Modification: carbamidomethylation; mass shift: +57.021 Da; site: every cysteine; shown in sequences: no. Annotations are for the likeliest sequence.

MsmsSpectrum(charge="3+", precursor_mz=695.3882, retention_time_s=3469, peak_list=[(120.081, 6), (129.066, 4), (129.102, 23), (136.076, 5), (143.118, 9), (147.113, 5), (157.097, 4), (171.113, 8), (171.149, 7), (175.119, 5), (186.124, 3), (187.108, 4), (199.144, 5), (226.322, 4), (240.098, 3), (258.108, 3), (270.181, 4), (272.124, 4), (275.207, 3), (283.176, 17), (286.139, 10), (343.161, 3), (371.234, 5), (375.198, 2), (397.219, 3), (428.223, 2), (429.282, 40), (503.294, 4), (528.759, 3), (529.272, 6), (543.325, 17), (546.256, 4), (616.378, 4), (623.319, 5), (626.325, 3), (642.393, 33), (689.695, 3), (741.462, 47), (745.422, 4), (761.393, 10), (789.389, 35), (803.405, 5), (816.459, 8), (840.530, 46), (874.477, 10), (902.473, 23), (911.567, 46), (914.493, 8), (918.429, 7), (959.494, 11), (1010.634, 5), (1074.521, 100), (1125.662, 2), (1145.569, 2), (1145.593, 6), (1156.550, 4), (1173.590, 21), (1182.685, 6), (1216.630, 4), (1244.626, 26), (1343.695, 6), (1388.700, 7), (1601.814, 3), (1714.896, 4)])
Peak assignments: y1 +K (147.113); y2 +K (275.207); y4 +PG (429.282); y5 +N (543.325); y6 +V (642.393); y7 +V (741.462); y7^2+ (371.234); y8 +V (840.530); y9 +A (911.567); y10 +V (1010.634); y11 +D (1125.662); y12 +G (1182.685); b2 +GV (157.097); b3 +D (272.124); b4 +R (428.223); b5 +T (529.272); b6 +P (626.325); b7 +Y (789.389); b8 +L (902.473); b9 +G (959.494); b10 +D (1074.521); b11 +V (1173.590); b12 +A (1244.626); b13 +V (1343.695); b10-H2O^2+ (528.759); a2 (129.102); a7 (761.393); a8 (874.477); a11 (1145.593); a12 (1216.630); internal-LG-CO (143.118); internal-LG (171.113); internal-VV-CO (171.149); internal-GK (186.124); internal-VV (199.144); internal-VAV (270.181); internal-PGK (283.176); internal-LGD (286.139); internal-GDVA (343.161); internal-NPGK (397.219); internal-PYLGD (546.256); immonium Y (136.076)
Best candidate: GVDRTPYLGDVAVVVNPGKK - almost certain, 99%
Modified residues: none | Molecular formula: C93H154N26O28 | Calculated monoisotopic mass: 2083.1426 Da | Precursor error: +0.1 ppm | Cleavages seen: 17 of 19 | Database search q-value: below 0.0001 | Protein: Dihydropyrimidinase-related protein 5 (Dpysl5, Q9JHU0) | Protein positions: 486-505 | Organism: Rattus norvegicus | Observed mass: 2083.143 Da
Probable second peptide in the scan: EQLLEREEEIAELKAER (3+), giving y1 (175.119); b2 (258.108); y3 (375.198); y4 (503.294); y5 (616.378); y6 (745.422); y7 (816.459); b9 (1156.550); y13 (1601.814); y14 (1714.896)

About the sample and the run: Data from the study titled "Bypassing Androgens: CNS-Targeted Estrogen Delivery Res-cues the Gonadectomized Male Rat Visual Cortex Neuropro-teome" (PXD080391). This one is from Rattus norvegicus. Recorded for this sample: strain: Brown Norway; material: visual cortex. Protease used: trypsin. The mass spectrometer was Orbitrap Exploris 480.